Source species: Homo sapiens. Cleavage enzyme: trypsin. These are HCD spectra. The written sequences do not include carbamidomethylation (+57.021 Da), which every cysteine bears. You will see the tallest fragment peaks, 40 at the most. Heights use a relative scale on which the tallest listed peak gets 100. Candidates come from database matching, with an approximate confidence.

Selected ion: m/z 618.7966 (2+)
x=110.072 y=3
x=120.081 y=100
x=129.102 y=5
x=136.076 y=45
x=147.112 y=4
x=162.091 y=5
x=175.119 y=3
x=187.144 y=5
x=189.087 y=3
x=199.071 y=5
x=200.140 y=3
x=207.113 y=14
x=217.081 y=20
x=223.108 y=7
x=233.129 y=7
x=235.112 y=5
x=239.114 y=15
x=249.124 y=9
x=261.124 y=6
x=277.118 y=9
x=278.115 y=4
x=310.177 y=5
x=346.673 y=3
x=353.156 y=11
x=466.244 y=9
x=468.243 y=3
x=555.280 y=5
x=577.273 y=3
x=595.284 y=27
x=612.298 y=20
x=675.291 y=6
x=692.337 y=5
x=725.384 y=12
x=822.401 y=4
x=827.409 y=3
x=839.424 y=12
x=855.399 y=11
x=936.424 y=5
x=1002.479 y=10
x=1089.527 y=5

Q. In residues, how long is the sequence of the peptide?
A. 11 residues.

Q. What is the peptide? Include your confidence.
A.
- FSYNLGSGTYK | 0.99

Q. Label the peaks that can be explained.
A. 120.081 -> immonium F, 129.102 -> y1-H2O, 136.076 -> immonium Y, 147.112 -> y1, 207.113 -> a2, 235.112 -> b2, 278.115 -> internal-YN, 310.177 -> y2, 468.243 -> y4, 555.280 -> y5, 595.284 -> y6-NH3, 612.298 -> y6, 725.384 -> y7, 822.401 -> y8-NH3, 839.424 -> y8, 1002.479 -> y9, 1089.527 -> y10

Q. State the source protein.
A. Protocadherin Fat 4 (FAT4, Q6V0I7), residues 4037 to 4047.

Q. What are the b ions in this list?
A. b2.